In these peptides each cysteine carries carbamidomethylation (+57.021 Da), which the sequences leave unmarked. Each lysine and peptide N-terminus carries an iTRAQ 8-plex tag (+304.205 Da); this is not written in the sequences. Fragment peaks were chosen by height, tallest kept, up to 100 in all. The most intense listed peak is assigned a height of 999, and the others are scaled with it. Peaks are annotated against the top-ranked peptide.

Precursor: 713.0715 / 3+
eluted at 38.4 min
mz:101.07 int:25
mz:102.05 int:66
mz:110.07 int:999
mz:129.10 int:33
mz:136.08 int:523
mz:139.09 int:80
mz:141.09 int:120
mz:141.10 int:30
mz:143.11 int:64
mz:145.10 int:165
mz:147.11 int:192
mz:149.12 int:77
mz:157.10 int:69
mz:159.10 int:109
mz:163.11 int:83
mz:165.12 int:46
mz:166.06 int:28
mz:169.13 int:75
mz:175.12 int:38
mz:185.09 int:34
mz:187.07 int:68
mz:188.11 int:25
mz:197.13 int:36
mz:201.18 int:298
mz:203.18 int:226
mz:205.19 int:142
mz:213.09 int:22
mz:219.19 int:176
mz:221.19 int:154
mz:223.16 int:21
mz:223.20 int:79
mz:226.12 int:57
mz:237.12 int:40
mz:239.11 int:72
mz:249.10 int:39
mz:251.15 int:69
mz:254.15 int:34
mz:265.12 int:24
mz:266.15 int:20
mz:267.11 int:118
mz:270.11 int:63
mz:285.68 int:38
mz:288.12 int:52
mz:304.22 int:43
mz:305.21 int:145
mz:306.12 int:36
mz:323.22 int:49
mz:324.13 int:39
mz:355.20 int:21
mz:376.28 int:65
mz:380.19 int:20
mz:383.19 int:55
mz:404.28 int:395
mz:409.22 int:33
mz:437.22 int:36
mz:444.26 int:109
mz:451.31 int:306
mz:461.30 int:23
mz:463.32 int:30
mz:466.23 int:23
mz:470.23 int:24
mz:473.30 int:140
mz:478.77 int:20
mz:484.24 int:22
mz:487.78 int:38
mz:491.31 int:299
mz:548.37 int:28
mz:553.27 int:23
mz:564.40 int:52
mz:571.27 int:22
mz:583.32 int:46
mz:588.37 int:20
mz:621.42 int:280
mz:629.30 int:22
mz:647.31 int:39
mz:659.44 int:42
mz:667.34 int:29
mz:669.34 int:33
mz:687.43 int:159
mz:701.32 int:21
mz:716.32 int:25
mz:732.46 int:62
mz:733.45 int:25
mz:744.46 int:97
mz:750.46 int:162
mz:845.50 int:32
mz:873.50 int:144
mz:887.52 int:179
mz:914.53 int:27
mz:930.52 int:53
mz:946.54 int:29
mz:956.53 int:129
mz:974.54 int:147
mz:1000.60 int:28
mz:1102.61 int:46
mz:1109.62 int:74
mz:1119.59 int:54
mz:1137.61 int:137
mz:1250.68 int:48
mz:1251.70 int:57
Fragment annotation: 110.07 H immonium, 136.08 Y immonium, 404.28 b(1), 451.31 y(1), 491.31 b(2), 621.42 y(3), 887.52 y(5), 750.46 y(4), 687.43 b(4), 974.54 b(7), 305.21 cleaved tag, 873.50 b(6), 473.30 b(2)-H2O, 1137.61 b(8), 956.53 b(7)-H2O, 267.11 HE internal, 444.26 y(5)²⁺, 744.46 b(5), 239.11 HE-CO internal, 157.10 VG internal, 251.15 IH internal, 187.07 GE internal, 102.05 E immonium, 376.28 a(1), 270.11 GET-H2O internal, 732.46 y(4)-H2O, 383.19 PVGE internal, 1119.59 b(8)-H2O, 564.40 y(2), 288.12 GET internal, 1250.68 b(9), 659.44 a(4), 237.12 TY-CO internal, 249.10 HE-H2O internal, 324.13 HEG internal, 306.12 HEG-H2O internal, 185.09 SP internal, 129.10 VG-CO internal, 845.50 a(6), 463.32 a(2), 946.54 a(7), 1000.60 y(6), 265.12 TY internal, 484.24 PVGET internal, 223.16 IH-CO internal, 380.19 IHE internal
Suggested sequence: VSPVGETYIHEGLK [99%]
Precursor mass error: -5.3 ppm
Share of listed intensity explained: 63%
Precursor neutral mass: 2136.193 Da
Stretches of unproven order: P3-V4

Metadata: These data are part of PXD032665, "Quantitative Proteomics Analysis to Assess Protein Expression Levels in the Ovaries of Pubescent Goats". Sample source (organism): Capra hircus. Conditions of this sample: strain: Anhui white goat; material: ovary; itraq mix: prepubertal and pubertal ovaries. For digestion, trypsin was used. The data come from Q Exactive HF.